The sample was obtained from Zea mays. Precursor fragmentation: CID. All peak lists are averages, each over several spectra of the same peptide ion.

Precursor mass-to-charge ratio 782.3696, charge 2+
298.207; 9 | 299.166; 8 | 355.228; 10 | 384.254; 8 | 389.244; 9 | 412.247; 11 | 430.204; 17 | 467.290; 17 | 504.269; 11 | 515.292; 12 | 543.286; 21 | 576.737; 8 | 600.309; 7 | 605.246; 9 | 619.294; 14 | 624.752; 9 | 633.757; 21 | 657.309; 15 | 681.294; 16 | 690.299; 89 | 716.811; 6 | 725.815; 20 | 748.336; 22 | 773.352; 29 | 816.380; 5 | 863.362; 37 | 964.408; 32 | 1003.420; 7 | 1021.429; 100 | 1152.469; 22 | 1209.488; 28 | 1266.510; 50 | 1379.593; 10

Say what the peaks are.
389.244 y3
504.269 y4
619.294 y5
748.336 y6
863.362 y7
964.408 y8
1021.429 y9
1152.469 y10
576.737 y10²⁺
1209.488 y11
605.246 y11²⁺
1266.510 y12
633.757 y12²⁺
1379.593 y13
690.299 y13²⁺
725.815 y14²⁺
298.207 b3
355.228 b4
412.247 b5
543.286 b6
600.309 b7
816.380 b9
1003.420 y9-H2O
624.752 y12-H2O²⁺
681.294 y13-H2O²⁺
716.811 y14-H2O²⁺
384.254 a5
515.292 a6
773.352 p-H2O²⁺
299.166 internal-ALGG

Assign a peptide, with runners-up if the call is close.
LALGGMGTDEDDLTR
Est. probability: 99%

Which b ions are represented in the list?
b3, b4, b5, b6, b7 and b9.

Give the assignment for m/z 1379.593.
That peak, m/z 1379.593, is y13: the last 13 residues (LGGMGTDEDDLTR), charge 1+.